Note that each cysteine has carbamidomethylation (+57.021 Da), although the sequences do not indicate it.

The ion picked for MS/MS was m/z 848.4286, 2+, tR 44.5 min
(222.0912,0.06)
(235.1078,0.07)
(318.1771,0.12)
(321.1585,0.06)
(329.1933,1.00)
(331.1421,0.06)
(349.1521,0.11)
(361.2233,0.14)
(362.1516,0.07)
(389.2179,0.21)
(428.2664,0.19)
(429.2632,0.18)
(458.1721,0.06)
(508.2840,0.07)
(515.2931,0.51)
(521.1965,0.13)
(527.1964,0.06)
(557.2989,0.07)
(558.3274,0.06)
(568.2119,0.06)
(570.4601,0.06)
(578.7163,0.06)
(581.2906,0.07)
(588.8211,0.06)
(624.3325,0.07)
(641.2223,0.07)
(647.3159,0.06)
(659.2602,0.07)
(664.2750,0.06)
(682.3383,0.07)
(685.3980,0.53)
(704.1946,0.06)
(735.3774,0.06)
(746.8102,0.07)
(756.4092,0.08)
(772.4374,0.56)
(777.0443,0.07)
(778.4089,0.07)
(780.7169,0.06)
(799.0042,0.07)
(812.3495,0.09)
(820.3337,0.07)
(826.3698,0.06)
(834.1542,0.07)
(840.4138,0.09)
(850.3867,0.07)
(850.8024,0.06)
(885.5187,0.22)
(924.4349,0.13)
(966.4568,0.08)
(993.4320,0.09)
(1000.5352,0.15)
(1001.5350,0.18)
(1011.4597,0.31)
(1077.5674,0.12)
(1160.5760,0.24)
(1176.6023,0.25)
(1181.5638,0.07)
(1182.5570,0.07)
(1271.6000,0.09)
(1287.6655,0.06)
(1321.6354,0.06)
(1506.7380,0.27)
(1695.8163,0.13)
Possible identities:
  AVFAFCDLSGLSVPGR	0.99
PTMs: only the fixed ones; Elemental formula: C76H118N20O22S; Backbone bonds with an ion: 10 of 15; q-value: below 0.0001; From protein: Pentapeptide repeat protein (CCNA_02343, A0A0H3C8U2); Order not fixed by the main ion series: A1-F3, G10-L11, P14-R16
Peak annotations: b3+ = 318.1771; y3+ = 329.1933; a4+ = 361.2233; b4+ = 389.2179; y4+ = 428.2664; y5+ = 515.2931; y7+ = 685.3980; y8+ = 772.4374; y9+ = 885.5187; b8+ = 924.4349; b9-H2O+ = 993.4320; y10+ = 1000.5352; y10+ isotope = 1001.5350; b9+ = 1011.4597; y11+ = 1160.5760; b11+ = 1181.5638; b11+ isotope = 1182.5570
Probably mixed in: YGDNAPMAVIEFVDR (2+, m/z 848.91): b5+ = 521.1965; y6+ = 778.4089; b8+ = 820.3337; y10+ = 1176.6023

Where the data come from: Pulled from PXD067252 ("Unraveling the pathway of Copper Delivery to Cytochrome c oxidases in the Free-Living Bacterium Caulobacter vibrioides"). The origin of the sample is Caulobacter vibrioides NA1000. Conditions of this sample: strain: NA1000; material: whole cells. The digestion used trypsin. Acquisition instrument: timsTOF Pro.